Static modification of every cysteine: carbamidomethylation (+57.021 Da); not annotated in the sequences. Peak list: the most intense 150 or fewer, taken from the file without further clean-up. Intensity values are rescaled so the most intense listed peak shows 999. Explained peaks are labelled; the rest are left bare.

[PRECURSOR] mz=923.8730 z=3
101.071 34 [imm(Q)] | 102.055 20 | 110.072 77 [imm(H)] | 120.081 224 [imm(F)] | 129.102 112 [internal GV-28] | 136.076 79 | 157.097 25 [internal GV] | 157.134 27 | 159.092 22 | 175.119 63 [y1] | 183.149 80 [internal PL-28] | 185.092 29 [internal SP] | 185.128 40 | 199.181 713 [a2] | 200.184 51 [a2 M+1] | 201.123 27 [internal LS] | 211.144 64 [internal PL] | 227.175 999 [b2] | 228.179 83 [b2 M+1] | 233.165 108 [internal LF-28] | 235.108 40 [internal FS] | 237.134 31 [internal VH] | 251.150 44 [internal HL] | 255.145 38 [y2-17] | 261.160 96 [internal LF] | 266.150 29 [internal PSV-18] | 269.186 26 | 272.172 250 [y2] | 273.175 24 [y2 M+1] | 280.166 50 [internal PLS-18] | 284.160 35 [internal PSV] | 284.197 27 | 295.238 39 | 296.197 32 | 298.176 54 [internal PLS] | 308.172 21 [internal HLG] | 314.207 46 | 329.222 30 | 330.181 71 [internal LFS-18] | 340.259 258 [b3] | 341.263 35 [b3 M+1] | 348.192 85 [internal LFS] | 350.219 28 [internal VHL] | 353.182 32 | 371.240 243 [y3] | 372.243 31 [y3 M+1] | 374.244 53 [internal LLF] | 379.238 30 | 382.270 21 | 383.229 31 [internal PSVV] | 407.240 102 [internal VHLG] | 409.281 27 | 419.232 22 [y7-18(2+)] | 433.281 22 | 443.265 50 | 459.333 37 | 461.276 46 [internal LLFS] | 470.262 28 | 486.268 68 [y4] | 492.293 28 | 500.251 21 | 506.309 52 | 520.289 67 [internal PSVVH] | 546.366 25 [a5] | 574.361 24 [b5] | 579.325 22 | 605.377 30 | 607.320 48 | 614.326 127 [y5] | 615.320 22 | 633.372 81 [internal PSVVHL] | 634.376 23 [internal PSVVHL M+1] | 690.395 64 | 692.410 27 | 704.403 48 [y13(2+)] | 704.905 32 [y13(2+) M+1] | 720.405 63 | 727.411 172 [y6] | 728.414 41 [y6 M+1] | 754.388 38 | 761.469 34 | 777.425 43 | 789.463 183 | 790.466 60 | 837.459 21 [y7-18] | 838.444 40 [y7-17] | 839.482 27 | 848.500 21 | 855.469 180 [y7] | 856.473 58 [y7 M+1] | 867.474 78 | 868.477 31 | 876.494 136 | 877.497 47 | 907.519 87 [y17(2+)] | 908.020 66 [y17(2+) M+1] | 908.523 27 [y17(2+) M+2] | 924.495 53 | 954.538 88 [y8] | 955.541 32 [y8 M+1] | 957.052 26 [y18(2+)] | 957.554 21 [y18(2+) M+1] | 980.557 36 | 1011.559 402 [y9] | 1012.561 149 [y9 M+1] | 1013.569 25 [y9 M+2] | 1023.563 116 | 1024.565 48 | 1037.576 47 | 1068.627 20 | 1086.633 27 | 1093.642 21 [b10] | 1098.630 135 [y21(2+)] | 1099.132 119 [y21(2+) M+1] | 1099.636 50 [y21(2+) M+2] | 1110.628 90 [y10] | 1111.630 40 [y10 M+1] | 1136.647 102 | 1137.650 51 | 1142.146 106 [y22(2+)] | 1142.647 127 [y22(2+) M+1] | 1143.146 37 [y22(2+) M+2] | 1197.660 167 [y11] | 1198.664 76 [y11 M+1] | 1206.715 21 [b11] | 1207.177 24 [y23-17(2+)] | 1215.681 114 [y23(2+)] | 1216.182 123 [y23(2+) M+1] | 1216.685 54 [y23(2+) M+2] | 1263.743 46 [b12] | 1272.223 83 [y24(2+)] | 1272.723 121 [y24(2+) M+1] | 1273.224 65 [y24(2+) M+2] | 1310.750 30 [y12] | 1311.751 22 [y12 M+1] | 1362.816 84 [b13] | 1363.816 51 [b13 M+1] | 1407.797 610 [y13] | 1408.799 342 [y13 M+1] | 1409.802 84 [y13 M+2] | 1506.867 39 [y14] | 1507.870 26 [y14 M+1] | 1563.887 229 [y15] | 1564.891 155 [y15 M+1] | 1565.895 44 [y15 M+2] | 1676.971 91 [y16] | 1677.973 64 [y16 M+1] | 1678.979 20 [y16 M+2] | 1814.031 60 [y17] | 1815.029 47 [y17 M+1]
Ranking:
1) LLLFSPSVVHLGVPLSVGVQLQDVPR	almost certain
Mods: none; Mass error: +0.7 ppm; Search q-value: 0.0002; Residues the ladder does not order: P6-V8

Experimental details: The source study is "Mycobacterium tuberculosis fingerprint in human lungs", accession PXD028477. Organisms in this study: Homo sapiens and Mycobacterium tuberculosis H37Rv. Protein digestion was performed with trypsin. The peptides were measured on Q Exactive HF-X.